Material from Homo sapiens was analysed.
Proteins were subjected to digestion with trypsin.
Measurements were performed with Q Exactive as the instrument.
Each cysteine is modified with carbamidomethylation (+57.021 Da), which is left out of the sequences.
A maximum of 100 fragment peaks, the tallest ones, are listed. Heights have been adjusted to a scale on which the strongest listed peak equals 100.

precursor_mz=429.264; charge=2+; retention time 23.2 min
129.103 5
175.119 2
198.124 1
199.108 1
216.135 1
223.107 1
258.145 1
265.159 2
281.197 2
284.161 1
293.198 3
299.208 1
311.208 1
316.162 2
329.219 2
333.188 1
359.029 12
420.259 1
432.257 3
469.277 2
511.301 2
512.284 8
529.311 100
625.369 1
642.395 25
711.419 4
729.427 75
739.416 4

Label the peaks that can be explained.
- 175.119: y1
- 198.124: b2-H2O
- 199.108: b2-NH3
- 216.135: b2
- 258.145: int VSA
- 265.159: y5 2+
- 284.161: int PVS
- 311.208: b3-H2O
- 316.162: y3-NH3
- 329.219: b3
- 333.188: y3
- 420.259: precursor-H2O 2+
- 432.257: y4
- 511.301: y5-H2O
- 512.284: y5-NH3
- 529.311: y5
- 625.369: y6-NH3
- 642.395: y6
- 711.419: y7-H2O
- 729.427: y7

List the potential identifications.
KSIPVSAR, 99%